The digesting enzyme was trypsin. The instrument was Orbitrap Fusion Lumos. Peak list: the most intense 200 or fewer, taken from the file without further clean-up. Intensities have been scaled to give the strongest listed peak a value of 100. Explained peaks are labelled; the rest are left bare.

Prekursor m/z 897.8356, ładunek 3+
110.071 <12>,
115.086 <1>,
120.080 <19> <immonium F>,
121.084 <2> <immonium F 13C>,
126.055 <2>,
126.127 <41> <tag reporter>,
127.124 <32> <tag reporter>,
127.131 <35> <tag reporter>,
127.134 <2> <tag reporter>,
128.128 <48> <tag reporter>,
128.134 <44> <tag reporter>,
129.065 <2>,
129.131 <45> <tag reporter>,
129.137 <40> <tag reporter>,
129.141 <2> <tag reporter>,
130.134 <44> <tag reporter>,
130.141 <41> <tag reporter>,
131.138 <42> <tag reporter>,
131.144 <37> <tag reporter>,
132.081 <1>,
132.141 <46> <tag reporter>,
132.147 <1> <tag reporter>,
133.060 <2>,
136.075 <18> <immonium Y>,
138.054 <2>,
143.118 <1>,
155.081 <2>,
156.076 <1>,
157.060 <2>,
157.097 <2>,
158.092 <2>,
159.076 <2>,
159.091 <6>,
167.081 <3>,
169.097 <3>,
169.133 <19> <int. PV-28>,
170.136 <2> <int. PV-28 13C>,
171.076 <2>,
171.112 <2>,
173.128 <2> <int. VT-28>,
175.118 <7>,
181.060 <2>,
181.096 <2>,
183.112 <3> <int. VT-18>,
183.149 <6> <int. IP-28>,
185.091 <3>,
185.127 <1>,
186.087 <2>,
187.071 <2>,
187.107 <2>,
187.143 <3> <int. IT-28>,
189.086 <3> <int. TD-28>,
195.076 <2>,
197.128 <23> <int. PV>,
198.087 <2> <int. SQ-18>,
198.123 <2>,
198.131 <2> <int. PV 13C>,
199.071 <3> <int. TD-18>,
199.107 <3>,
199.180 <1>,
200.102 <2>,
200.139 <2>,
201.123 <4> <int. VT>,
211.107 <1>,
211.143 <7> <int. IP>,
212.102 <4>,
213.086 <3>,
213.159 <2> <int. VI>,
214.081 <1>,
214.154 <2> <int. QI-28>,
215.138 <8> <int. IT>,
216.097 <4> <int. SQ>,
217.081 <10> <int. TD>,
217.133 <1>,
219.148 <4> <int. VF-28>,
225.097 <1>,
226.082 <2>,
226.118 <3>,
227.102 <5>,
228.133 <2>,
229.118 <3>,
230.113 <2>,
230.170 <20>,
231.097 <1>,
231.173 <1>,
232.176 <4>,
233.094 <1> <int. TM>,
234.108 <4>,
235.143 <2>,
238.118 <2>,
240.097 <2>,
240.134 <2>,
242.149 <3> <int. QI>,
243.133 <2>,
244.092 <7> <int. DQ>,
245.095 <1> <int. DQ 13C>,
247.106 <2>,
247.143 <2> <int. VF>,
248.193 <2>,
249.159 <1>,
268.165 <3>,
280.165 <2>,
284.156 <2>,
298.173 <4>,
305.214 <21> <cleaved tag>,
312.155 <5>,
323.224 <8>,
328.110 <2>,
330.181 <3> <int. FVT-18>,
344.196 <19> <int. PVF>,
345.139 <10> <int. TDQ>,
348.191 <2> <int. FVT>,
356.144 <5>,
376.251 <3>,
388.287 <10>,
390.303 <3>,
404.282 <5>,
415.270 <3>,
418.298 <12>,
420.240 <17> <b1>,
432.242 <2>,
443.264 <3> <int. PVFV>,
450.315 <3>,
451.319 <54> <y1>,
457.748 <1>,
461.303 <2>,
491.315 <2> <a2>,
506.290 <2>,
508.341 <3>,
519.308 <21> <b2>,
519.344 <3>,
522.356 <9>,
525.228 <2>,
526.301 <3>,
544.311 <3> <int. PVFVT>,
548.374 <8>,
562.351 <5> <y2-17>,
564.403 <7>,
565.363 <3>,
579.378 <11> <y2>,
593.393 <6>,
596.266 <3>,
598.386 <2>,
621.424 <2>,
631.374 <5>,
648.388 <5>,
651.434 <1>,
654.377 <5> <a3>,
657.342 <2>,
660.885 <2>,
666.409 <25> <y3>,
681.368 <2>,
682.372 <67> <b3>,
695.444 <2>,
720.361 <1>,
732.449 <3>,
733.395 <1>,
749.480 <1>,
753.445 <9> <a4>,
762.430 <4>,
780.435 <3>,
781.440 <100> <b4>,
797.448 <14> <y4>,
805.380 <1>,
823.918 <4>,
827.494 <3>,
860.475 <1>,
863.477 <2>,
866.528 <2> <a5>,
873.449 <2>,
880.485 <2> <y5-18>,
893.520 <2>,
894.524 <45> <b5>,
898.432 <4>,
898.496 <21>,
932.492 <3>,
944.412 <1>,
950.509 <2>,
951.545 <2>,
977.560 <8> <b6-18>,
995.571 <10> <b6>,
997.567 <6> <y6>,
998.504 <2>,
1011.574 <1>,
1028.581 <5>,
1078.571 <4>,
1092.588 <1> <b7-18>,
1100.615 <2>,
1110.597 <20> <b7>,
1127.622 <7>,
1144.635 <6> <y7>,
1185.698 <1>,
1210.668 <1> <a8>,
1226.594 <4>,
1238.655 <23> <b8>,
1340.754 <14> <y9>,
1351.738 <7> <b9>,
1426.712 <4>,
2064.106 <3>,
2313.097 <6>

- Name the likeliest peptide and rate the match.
  [TMTpro]-DVYVITDQIPVFVTMSQK[TMTpro]
Posterior probability: 0.99
Other candidates: none

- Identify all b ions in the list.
  b1, b2, b3, b4, b5, b6, b7, b8 and b9.